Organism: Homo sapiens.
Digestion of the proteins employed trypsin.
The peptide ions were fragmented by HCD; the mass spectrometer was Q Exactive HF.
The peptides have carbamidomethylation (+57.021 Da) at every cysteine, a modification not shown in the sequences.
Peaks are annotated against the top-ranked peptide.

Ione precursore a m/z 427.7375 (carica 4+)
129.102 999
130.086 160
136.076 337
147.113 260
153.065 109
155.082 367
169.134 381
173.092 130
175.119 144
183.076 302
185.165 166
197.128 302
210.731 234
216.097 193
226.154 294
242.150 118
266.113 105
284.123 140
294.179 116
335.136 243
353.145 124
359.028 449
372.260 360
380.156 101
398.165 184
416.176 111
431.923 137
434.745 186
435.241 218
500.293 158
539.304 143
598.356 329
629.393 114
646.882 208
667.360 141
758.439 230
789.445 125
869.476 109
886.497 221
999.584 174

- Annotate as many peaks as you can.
  y1 +K: 147.113
y3 +PK: 372.260
y5 +EK: 629.393
y6 +E: 758.439
y7 +Q: 886.497
y8 +I: 999.584
y8++: 500.293
y10++ +PV: 598.356
y11++ +P: 646.882
b4: 416.176
y1-H2O: 129.102
y1-NH3: 130.086
y7-NH3: 869.476
y7-H2O++: 434.745
y7-NH3++: 435.241
b2-H2O: 183.076
b3-H2O: 284.123
b4-H2O: 398.165
a2: 173.092
int. PV-CO: 169.134
int. PV: 197.128
int. TN: 216.097
int. KP: 226.154
int. IQ: 242.150
int. PPV: 294.179

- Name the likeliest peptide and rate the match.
  EATNPPVIQEEKPKK, 99%

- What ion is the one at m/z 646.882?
  Ion y11++ is the peak at m/z 646.882: the last 11 residues (PPVIQEEKPKK), charge 2+.